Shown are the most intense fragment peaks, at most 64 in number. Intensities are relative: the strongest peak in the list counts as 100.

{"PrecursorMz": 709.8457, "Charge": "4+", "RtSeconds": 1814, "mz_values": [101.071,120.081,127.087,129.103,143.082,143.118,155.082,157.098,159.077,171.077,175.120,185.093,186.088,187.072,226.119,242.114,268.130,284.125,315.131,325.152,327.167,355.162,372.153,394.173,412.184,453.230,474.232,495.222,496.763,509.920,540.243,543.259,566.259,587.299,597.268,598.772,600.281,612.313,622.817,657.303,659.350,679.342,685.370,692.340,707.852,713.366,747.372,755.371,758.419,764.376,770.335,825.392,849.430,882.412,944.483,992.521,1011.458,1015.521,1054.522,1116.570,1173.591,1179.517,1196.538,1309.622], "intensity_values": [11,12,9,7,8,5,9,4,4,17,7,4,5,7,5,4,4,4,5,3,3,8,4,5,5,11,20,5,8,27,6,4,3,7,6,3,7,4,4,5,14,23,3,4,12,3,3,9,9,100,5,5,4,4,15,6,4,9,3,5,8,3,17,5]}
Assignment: GEQGPAGPP[Oxidation]GFQGLP[Oxidation]GP[Oxidation]AGTAGEVGKP[Oxidation]GER (0.65)
Peak assignments: 764.38: y16++; 509.92: y16+++; 679.34: y14++; 474.23: y4+; 171.08: int. P[Oxidation]G; 1196.54: b13+; 944.48: y9+; 659.35: y6+; 707.85: y15++; 120.08: immonium F; 453.23: y14+++; 101.07: immonium Q; 755.37: y16-H2O++; 1015.52: y10+; 155.08: int. GP; 127.09: int. GP-CO; 758.42: y7+; 143.08: int. P[Oxidation]G-CO; 1173.59: y12+; 355.16: int. P[Oxidation]GP[Oxidation]A; 587.30: y12++; 600.28: int. PP[Oxidation]GFQG; 187.07: b2+; 175.12: y1+; 129.10: int. VG-CO; 597.27: b7+; 540.24: b6+; 226.12: int. GPA; 1116.57: y11+; 315.13: b3+; 412.18: int. EQGP; 1309.62: b14+; 186.09: int. QG; 1011.46: b11+; 284.13: int. P[Oxidation]GP[Oxidation]; 372.15: b4+; 242.11: int. GP[Oxidation]A; 849.43: y18++; 622.82: y13++; 185.09: int. P[Oxidation]A; 543.26: int. PP[Oxidation]GFQ; 157.10: int. VG; 159.08: a2+; 268.13: int. GPP[Oxidation]; 1179.52: b13-NH3+; 325.15: int. GPP[Oxidation]G; 747.37: y23+++

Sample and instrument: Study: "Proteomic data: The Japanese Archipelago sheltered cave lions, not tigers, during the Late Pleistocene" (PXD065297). Modern bone powder (20 mg) incubated in 50 mM ammonium bicarbonate at 65 °C, BCA-quantified, 20 µg digested overnight with trypsin, C18 StageTip cleanup; nanoLC C18 15 cm column, 77-min gradient, Orbitrap DDA. Conditions of this sample: organism: Panthera tigris; material: bone; setting: modern museum specimen; extract: ammonium bicarbonate extraction, trypsin digestion. The digest was prepared with trypsin. Instrument: Orbitrap Exploris 480, HCD.